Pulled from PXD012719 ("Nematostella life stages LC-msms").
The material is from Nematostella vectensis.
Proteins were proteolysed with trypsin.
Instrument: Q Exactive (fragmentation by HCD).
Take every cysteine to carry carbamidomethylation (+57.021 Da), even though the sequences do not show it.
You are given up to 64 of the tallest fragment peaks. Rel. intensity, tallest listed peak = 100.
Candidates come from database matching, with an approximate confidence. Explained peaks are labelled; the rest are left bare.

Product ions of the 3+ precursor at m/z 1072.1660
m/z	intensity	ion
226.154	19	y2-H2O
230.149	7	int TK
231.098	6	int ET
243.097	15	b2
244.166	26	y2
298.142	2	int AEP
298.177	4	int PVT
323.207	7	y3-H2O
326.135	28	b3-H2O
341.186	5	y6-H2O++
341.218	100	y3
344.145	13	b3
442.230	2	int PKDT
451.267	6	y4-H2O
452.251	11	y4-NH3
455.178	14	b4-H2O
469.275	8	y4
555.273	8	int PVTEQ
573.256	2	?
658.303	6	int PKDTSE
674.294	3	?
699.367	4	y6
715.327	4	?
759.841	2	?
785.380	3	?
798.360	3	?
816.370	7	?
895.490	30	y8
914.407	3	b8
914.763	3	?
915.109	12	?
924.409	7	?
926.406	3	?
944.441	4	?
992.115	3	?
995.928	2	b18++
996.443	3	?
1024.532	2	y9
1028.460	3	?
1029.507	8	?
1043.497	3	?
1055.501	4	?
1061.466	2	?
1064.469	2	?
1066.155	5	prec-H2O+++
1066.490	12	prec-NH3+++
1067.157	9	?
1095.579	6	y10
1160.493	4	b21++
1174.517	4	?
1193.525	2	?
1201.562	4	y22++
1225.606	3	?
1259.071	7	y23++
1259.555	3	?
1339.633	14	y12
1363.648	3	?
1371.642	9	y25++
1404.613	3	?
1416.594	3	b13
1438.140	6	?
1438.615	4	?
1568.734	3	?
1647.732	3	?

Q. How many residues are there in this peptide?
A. Its length is 29 residues.

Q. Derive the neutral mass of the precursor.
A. 3213.476 Da, i.e. (m/z − 1.00728) × 3.

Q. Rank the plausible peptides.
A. (ac)-AETEPKDTSEGTQTETKDEAEPVTEQPPK
Match confidence: almost certain

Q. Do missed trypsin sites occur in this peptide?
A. The sequence shows 2: after K6 and K17.